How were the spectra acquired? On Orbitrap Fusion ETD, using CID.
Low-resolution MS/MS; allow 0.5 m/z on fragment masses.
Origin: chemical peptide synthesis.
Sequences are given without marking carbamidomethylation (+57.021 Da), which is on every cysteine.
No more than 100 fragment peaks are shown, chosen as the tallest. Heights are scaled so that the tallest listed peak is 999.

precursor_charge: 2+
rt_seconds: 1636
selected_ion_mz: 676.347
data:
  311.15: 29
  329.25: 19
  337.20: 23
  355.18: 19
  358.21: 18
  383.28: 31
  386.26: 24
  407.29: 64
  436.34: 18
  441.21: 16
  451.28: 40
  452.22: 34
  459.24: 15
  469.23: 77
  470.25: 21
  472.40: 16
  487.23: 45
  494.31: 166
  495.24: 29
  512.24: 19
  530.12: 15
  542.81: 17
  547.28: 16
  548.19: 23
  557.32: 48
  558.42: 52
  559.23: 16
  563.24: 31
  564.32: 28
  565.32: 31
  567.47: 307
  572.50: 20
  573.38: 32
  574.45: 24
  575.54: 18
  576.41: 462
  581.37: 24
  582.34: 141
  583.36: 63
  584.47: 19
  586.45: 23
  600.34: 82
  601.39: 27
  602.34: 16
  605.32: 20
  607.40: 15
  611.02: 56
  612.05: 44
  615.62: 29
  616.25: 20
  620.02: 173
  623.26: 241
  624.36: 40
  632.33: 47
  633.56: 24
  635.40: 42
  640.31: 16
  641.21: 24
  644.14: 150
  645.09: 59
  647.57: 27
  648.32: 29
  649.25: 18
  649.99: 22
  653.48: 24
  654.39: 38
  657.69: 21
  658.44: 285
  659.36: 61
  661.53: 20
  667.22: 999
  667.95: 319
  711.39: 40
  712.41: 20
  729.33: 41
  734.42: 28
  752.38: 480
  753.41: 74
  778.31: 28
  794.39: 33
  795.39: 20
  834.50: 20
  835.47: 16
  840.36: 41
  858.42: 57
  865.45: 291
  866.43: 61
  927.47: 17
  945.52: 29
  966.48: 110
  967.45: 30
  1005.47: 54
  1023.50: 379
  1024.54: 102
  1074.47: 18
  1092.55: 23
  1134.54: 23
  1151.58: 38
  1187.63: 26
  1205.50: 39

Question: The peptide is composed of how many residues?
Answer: Residues: 12.

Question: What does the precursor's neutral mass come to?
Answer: It comes to 1350.679 Da, via (m/z − 1.00728) × 2.

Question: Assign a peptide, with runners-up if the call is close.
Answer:
* ISQGTIEESM(+15.99)LK: high, 99%

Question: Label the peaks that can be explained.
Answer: 667.22: prec-H2O²⁺; 752.38: y6; 576.41: y10²⁺; 1023.50: y9; 567.47: y10-H2O²⁺; 865.45: y7; 623.26: y5; 620.02: y11²⁺; 494.31: y4; 582.34: b6-H2O; 966.48: y8; 1024.54: y9 13C; 600.34: b6; 469.23: b5-H2O; 753.41: y6 13C; 407.29: y3; 866.43: y7 13C; 858.42: b8; 1005.47: y9-H2O; 487.23: b5; 840.36: b8-H2O; 729.33: b7; 624.36: y5 13C; 711.39: b7-H2O; 1205.50: b11; 1151.58: y10; 967.45: y8 13C; 945.52: b9; 495.24: y4 13C; 311.15: b3-H2O; 734.42: y6-H2O; 601.39: b6 13C; 1187.63: b11-H2O; 386.26: b4; 1092.55: b10; 1134.54: y10-NH3; 605.32: y5-H2O

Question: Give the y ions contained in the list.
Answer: y3, y4, y5, y6, y7, y8, y9, y10 and y11.

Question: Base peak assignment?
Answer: Peak m/z 667.22 -> prec-H2O²⁺: the whole peptide after loss of water.